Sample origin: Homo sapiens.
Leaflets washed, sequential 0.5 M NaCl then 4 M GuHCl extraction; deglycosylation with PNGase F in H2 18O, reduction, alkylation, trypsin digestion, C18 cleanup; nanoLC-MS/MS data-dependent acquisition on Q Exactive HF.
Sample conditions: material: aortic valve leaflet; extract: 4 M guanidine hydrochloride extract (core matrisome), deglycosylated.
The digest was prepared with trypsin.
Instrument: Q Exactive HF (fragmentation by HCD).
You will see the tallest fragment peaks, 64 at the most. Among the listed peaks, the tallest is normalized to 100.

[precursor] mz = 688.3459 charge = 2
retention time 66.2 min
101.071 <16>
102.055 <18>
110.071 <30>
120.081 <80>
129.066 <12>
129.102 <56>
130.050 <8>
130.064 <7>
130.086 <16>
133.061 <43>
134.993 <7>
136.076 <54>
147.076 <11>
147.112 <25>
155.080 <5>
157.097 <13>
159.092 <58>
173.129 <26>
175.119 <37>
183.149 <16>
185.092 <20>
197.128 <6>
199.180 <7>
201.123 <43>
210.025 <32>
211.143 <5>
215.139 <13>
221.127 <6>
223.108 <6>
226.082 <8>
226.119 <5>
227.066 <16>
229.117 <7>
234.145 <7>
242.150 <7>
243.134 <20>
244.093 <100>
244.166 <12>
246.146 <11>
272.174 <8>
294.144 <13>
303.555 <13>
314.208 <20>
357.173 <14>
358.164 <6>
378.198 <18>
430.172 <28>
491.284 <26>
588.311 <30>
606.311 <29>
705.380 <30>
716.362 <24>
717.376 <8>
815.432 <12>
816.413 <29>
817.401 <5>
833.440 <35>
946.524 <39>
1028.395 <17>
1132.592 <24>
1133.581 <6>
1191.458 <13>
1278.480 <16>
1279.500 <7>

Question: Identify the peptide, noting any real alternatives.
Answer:
#1 DQWLQVDLGSSK 99%

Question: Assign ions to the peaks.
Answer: 101.071 immonium Q, 129.102 y(1)-H2O, 130.086 y(1)-NH3, 147.112 y(1), 159.092 immonium W, 226.082 b(2)-H2O, 227.066 b(2)-NH3, 234.145 y(2), 244.093 b(2), 378.198 y(4), 430.172 b(3), 491.284 y(5), 606.311 y(6), 705.380 y(7), 815.432 y(8)-H2O, 816.413 y(8)-NH3, 833.440 y(8), 946.524 y(9), 1132.592 y(10)

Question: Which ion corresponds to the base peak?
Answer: Assignment for m/z 244.093: b(2), i.e. the first 2 residues (DQ), charge 1+.

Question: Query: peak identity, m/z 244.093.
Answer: m/z 244.093 is labelled b(2), which refers to the first 2 residues (DQ), charge 1+.

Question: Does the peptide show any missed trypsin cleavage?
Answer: No missed cleavages.

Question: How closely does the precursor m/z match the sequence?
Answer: A theoretical m/z of 688.3462 puts the error at -0.5 ppm.